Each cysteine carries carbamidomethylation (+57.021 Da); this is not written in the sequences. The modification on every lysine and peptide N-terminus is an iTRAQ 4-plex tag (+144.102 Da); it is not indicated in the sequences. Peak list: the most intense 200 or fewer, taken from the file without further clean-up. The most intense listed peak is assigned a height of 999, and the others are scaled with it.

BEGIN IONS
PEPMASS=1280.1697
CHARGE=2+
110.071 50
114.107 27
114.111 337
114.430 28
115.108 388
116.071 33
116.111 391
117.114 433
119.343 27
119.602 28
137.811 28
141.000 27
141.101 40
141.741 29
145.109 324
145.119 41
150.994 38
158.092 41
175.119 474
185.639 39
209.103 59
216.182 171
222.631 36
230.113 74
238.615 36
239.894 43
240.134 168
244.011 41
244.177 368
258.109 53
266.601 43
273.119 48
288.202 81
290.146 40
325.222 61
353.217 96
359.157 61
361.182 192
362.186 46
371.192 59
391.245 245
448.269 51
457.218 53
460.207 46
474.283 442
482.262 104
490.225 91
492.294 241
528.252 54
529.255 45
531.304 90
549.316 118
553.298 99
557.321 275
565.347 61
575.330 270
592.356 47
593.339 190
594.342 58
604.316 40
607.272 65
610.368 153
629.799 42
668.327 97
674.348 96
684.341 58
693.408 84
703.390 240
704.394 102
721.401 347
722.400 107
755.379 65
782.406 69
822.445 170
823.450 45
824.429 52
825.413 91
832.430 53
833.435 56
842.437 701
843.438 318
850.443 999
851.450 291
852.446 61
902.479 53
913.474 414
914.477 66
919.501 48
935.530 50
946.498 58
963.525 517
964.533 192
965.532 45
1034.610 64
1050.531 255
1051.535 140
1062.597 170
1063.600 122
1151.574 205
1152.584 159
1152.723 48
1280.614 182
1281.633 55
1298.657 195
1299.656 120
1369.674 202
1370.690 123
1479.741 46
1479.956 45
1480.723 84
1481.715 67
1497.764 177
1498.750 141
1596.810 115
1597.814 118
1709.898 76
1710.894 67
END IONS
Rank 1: VFTTQELVQAFTHAPAALEADR
Probability: 0.99
PTMs: only the fixed ones
Formula: C112[13C]3H179N30[15N]O35
Intensity explained: 82%
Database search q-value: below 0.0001
Protein match: Activator of 90 kDa heat shock protein ATPase homolog 1 (Ahsa1, Q8BK64)
Precursor neutral mass: 2558.325 Da
Order not shown by the fragments: P15-A16, A17-L18
Fragment assignments:
110.07 → Imm-H
114.11 → reporter ion
114.11 → reporter ion
115.11 → reporter ion
116.11 → reporter ion
117.11 → reporter ion
145.11 → whole tag
158.09 → y(1)-17
175.12 → y(1)
209.10 → int. HA
216.18 → a(1)
230.11 → int. TQ
240.13 → int. APA
244.18 → b(1)
258.11 → int. QE
273.12 → y(2)-17
290.15 → y(2)
353.22 → int. PAAL
359.16 → int. TQE
361.18 → y(3)
362.19 → y(3) isotope
371.19 → int. QEL
391.25 → b(2)
457.22 → int. AFTH
460.21 → int. TTQE
474.28 → b(3)-18
482.26 → int. PAALE
490.23 → y(4)
492.29 → b(3)
553.30 → int. PAALEA
565.35 → a(4)
575.33 → b(4)-18
593.34 → b(4)
594.34 → b(4) isotope
674.35 → y(6)
693.41 → a(5)
703.39 → b(5)-18
704.39 → b(5)-18 isotope
721.40 → b(5)
722.40 → b(5) isotope
822.45 → a(6)
823.45 → a(6) isotope
824.43 → y(8)-18
825.41 → y(8)-17
832.43 → b(6)-18
833.44 → b(6)-18 isotope
842.44 → y(8)
843.44 → y(8) isotope
850.44 → b(6)
851.45 → b(6) isotope
852.45 → b(6) 2nd isotope
913.47 → y(9)
914.48 → y(9) isotope
935.53 → a(7)
946.50 → b(7)-17
963.53 → b(7)
964.53 → b(7) isotope
965.53 → b(7) 2nd isotope
1050.53 → y(10)
1051.54 → y(10) isotope
1062.60 → b(8)
1063.60 → b(8) isotope
1151.57 → y(11)
1152.58 → y(11) isotope
1298.66 → y(12)
1299.66 → y(12) isotope
1369.67 → y(13)
1479.74 → y(14)-18
1480.72 → y(14)-17
1481.72 → y(14)-17 isotope
1596.81 → y(15)
1597.81 → y(15) isotope
1709.90 → y(16)
1710.89 → y(16) isotope

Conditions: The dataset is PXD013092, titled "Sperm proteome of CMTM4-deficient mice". Taxon: Mus musculus. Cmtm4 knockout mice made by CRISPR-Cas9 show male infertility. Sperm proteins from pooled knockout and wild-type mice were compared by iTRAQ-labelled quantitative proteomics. Conditions of this sample: material: sperm; itraq mix: Cmtm4 knockout and wild type. Proteins were proteolysed with trypsin. Acquired on Q Exactive.